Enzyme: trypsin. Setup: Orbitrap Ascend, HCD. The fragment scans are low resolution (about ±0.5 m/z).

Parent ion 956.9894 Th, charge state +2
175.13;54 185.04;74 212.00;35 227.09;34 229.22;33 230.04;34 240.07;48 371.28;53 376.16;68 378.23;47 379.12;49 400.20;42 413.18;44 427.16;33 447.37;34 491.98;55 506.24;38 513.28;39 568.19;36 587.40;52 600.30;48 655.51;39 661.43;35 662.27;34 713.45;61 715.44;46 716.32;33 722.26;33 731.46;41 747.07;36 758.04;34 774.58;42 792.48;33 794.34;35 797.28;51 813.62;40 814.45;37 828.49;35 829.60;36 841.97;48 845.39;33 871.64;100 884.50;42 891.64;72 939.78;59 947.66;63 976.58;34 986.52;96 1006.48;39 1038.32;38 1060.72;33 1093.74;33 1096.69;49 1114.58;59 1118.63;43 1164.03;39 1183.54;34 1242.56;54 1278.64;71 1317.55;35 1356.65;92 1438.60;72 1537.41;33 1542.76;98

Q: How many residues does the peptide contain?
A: Its length is 17 residues.

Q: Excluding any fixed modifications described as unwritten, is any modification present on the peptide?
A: Yes (a heavy SILAC label on R17).

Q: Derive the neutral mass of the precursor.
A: It comes to 1911.964 Da, via (m/z − 1.00728) × 2.

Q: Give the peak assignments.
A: y1 at 185.04, y3 at 400.20, y4 at 513.28, y5 at 600.30, y6 at 713.45, y8 at 871.64, y9 at 986.52, y10 at 1114.58, y11 at 1242.56, y12 at 1356.65, y13 at 1542.76, y14++ at 828.49, b4 at 371.28

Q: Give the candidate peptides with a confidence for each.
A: GSLLWNQQDGTLSLSQR(+10)
Confidence in the match: 0.99

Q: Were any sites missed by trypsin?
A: There are none.

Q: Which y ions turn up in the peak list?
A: y1, y3, y4, y5, y6, y8, y9, y10, y11, y12, y13 and y14.